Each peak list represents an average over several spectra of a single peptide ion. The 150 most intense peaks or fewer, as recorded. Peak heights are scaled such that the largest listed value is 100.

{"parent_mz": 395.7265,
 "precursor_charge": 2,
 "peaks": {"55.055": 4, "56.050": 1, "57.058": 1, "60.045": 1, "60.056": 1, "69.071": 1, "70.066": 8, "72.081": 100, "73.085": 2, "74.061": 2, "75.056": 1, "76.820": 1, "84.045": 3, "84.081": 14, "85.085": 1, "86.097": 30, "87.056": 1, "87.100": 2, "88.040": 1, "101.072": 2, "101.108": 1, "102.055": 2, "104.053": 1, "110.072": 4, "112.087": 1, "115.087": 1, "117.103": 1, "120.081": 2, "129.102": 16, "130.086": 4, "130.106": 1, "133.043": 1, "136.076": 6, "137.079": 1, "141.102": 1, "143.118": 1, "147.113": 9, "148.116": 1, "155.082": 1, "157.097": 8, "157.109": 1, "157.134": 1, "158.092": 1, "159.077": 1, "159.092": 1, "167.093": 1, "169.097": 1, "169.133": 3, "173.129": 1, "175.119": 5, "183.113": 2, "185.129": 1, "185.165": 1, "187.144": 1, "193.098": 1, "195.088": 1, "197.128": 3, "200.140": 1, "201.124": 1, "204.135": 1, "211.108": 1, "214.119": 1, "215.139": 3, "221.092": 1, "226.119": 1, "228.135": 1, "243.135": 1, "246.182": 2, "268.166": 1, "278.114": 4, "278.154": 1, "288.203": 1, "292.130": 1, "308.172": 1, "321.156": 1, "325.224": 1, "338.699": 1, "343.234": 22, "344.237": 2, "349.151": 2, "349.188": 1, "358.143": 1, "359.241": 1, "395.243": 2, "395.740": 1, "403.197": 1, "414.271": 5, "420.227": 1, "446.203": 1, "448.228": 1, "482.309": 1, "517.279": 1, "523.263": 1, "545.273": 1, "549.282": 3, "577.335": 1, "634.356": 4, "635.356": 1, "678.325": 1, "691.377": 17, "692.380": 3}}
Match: VGGYAPVK
Confidence: near certain
Alternatives: none
PTMs: none
Calculated mass: 789.4385 Da
Share of listed intensity explained: 70%
Bond coverage: 7 of 7
Source protein: DNA-binding transcriptional regulator NtrC (glnG, P0AFB8)
Position in protein: 264-271
Taxon: Escherichia coli
Residues the ladder does not order: none
Annotation: 72.081 imm. V | 343.234 y3 | 691.377 y7 | 129.102 a2 | 84.081 imm. K-NH3 | 147.113 y1 | 157.097 b2 | 70.066 imm. P | 136.076 imm. Y | 414.271 y4 | 634.356 y6 | 130.086 y1-NH3 | 278.114 int. GGY | 197.128 int. PV | 692.380 y7 M+1 | 169.133 int. PV-CO | 73.085 imm. V M+1 | 349.151 int. GGYA | 344.237 y3 M+1 | 246.182 y2 | 193.098 int. GY-CO | 169.097 int. AP | 325.224 y3-H2O | 85.085 imm. K-NH3 M+1 | 214.119 b3 | 545.273 b6 | 130.106 a2 M+1 | 577.335 y5 | 635.356 y6 M+1 | 141.102 int. AP-CO | 221.092 int. GY | 268.166 int. APV | 101.108 imm. K | 517.279 a6 | 292.130 int. GYA | 148.116 y1 M+1 | 137.079 imm. Y M+1

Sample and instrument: The sample is from Escherichia coli. Fragmentation technique: HCD.